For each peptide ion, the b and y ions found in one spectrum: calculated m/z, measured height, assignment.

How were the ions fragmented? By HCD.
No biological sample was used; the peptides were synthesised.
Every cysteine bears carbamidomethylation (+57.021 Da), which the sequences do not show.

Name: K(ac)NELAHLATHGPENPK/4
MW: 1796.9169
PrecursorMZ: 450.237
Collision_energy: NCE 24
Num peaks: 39
147.113 4 y1
244.166 12 y2
285.156 17 b2
292.656 19 y5++
321.166 38 y6++
358.208 4 y3
368.193 38 b6++
386.540 34 b10+++
389.696 10 y7++
400.876 39 y11+++
405.547 24 b11+++
414.198 15 b3
424.555 17 y12+++
424.735 6 b7++
440.220 14 y8++
462.249 22 y13+++
475.738 28 y9++
480.913 4 b13+++
487.251 8 y4
505.263 53 y14+++
510.777 3 b9++
518.927 28 b14+++
527.282 14 b4
532.280 68 y10++
543.278 100 y15+++
579.307 12 b10++
584.304 36 y5
598.320 11 b5
600.810 29 y11++
607.817 10 b11++
636.328 44 y12++
641.325 56 y6
692.870 21 y13++
720.865 3 b13++
735.378 8 b6
777.887 10 b14++
778.384 10 y7
879.432 3 y8
1020.547 2 b9

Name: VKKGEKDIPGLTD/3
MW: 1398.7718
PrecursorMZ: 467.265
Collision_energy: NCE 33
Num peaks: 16
134.045 100 y1
228.171 15 b2
235.092 98 y2
335.716 4 b6++
393.229 6 b7++
449.771 13 b8++
498.298 3 b9++
502.251 5 y5
526.809 71 b10++
542.330 6 b5
583.351 50 b11++
633.874 6 b12++
650.859 3 y12++
785.452 5 b7
898.536 16 b8
1052.610 6 b10

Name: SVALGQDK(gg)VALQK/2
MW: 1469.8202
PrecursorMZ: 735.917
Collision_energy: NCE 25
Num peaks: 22
147.113 20 y1
187.108 25 b2
258.145 71 b3
275.171 20 y2
371.229 14 b4
388.255 18 y3
459.293 31 y4
550.807 25 y9++
558.361 15 y5
607.349 63 y10++
642.867 98 y11++
671.336 6 b7
800.499 12 y6
915.526 22 y7
1012.542 16 b9
1043.584 26 y8
1083.579 16 b10
1100.606 100 y9
1196.663 9 b11
1213.690 21 y10
1284.727 21 y11
1324.722 8 b12

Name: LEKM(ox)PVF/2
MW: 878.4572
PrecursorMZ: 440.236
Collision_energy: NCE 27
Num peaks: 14
166.086 100 y1
243.134 68 b2
259.636 3 b4++
265.155 7 y2
308.162 22 b5++
357.696 38 b6++
362.207 24 y3
371.229 21 b3
509.243 14 y4
518.264 48 b4
615.317 20 b5
637.338 94 y5
714.385 50 b6
766.380 49 y6